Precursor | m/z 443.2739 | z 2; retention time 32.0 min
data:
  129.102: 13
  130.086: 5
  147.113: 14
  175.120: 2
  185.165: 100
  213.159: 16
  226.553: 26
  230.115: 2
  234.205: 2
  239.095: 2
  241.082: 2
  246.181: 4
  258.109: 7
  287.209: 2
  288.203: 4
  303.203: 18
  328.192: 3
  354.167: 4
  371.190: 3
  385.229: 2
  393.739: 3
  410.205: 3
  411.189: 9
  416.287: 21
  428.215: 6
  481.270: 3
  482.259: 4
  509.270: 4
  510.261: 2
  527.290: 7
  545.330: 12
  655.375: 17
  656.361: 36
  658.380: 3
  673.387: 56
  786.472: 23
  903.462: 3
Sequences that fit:
- VIQELGVK (near certain, 99%)
Cleavages seen: 7 of 7
Protein match: Purine nucleoside phosphorylase (SAMN02745226_00481, A0A1M7S540)
Position in protein: 104-111
Protein's organism: Fervidobacterium gondwanense
Assigned peaks:
- 147.113: y1
- 246.181: y2
- 303.203: y3
- 416.287: y4
- 545.330: y5
- 673.387: y6
- 786.472: y7
- 393.739: y7++
- 213.159: b2
- 129.102: y1-H2O
- 130.086: y1-NH3
- 655.375: y6-H2O
- 656.361: y6-NH3
- 328.192: y6-H2O++
- 385.229: y7-NH3++
- 185.165: a2
- 230.115: internal-QE-CO
- 258.109: internal-QE
- 371.190: internal-IQE
- 428.215: internal-QELG

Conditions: Taxonomy: Fervidobacterium gondwanense DSM 13020. Proteins extracted by bead-beating, short SDS-PAGE migration, single band excised, cysteine alkylation, trypsin digestion; peptides analysed on Orbitrap Exploris 480 in data-dependent mode; spectral counting quantification. Conditions of this sample: strain: DSM 13020; genome: CP126501. The peptides come from proteins digested with trypsin. Acquired on Orbitrap Exploris 480.